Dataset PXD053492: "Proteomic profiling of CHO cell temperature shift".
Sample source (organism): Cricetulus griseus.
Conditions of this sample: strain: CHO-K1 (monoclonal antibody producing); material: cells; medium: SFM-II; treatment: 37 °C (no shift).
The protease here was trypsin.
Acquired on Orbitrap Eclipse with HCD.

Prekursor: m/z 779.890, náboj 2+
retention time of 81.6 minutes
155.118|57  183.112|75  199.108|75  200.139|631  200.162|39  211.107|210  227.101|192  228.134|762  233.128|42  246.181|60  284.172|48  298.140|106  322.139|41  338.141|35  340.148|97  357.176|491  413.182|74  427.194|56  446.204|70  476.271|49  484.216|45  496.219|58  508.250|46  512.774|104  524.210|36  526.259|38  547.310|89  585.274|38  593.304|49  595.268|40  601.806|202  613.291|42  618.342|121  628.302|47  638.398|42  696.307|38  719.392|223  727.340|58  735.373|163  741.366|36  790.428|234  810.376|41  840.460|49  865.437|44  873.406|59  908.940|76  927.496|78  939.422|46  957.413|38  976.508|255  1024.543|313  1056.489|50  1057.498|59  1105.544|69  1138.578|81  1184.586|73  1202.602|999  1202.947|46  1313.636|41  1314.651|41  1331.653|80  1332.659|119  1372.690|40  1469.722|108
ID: NLEPEWATAATEVK
Certainty: high, 99%
Also possible: n/a
Mods: none; Theoretical neutral mass: 1557.7675 Da; Observed mass: 1557.765 Da
Fragment ions: y2 at 246.181, y4 at 476.271, y5 at 547.310, y6 at 618.342, y7 at 719.392, y8 at 790.428, y9 at 976.508, y10 at 1105.544, y11 at 1202.602, y11++ at 601.806, y12 at 1331.653, b2 at 228.134, b3 at 357.176, y11-H2O at 1184.586, y12-H2O at 1313.636, b2-NH3 at 211.107, b3-NH3 at 340.148, a2 at 200.139, internal EP-CO at 199.108, internal EP at 227.101, internal PEW at 413.182, internal PEWA at 484.216, y12-H2O iso1 at 1314.651, y12 iso1 at 1332.659